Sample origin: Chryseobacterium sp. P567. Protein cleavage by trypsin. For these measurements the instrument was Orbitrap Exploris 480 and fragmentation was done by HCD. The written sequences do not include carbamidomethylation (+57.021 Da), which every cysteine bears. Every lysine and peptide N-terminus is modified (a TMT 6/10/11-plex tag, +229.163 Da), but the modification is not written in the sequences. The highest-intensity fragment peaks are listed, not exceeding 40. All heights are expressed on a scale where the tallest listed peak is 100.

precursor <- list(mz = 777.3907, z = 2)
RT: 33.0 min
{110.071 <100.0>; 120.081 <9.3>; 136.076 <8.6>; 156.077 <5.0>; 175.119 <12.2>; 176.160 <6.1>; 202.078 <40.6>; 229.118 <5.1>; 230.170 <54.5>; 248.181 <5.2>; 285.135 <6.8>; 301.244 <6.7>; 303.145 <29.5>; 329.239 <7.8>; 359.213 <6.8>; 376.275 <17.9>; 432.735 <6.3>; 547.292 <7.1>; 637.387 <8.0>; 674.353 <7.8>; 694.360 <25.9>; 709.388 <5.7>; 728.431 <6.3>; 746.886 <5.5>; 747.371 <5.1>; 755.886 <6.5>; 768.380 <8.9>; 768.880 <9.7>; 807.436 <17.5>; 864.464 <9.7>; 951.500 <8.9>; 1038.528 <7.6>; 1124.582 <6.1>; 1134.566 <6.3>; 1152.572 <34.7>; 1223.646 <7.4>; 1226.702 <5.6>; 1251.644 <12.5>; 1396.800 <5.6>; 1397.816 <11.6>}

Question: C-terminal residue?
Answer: Phenylalanine, F.

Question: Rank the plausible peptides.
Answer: ESTFIGSSNVHF (very strong, 99%)

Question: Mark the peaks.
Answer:
m/z 110.071: imm H
m/z 120.081: imm F
m/z 230.170: intact tag
m/z 285.135: y2-H2O
m/z 303.145: y2
m/z 359.213: b1
m/z 547.292: b3
m/z 694.360: b4
m/z 768.380: parent-H2O++
m/z 768.880: parent-NH3++
m/z 807.436: b5
m/z 864.464: b6
m/z 951.500: b7
m/z 1038.528: b8
m/z 1124.582: a9
m/z 1134.566: b9-H2O
m/z 1152.572: b9
m/z 1223.646: a10
m/z 1251.644: b10

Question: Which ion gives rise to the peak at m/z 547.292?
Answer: The annotation at m/z 547.292 is b3, which stands for the first 3 residues (EST), charge 1+.